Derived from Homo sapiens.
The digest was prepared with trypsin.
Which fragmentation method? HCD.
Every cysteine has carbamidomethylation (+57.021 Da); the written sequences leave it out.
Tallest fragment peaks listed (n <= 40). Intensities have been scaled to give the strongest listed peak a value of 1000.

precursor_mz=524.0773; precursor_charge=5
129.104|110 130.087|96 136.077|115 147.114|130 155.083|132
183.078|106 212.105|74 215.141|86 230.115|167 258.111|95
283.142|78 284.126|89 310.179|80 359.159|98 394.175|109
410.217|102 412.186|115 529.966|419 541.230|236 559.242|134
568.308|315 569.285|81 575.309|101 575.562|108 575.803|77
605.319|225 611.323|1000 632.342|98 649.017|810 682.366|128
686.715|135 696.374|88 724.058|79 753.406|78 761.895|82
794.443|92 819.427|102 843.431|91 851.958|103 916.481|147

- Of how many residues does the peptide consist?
  Its length is 21 residues.

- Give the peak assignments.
  y14+++ 611.323 | y15+++ 649.017 | y12+++ 529.966 | y13+++ 568.308 | b5-H2O 541.230 | internal TQ 230.115 | y14++ 916.481 | y16+++ 686.715 | b5 559.242 | y1 147.114 | y5 682.366 | imm Y 136.077 | b4-H2O 412.186 | y1-H2O 129.104 | b2-H2O 183.078 | y13++ 851.958 | y6++ 410.217 | y6 819.427 | internal TQE 359.159 | y1-NH3 130.087 | internal QE 258.111 | y12++ 794.443 | b3-H2O 284.126 | y4 569.285 | y2 310.179 | internal TQ-H2O 212.105

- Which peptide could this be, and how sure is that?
  1. EATQELIEDLRKELEHLQMYK (prob. 99%)

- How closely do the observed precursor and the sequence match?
  That is an error of +9.0 ppm, since the calculated m/z is 524.0726.

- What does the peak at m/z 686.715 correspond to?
  m/z: 686.715 | Ion: y16+++ | Description: the last 16 residues (LIEDLRKELEHLQMYK), charge 3+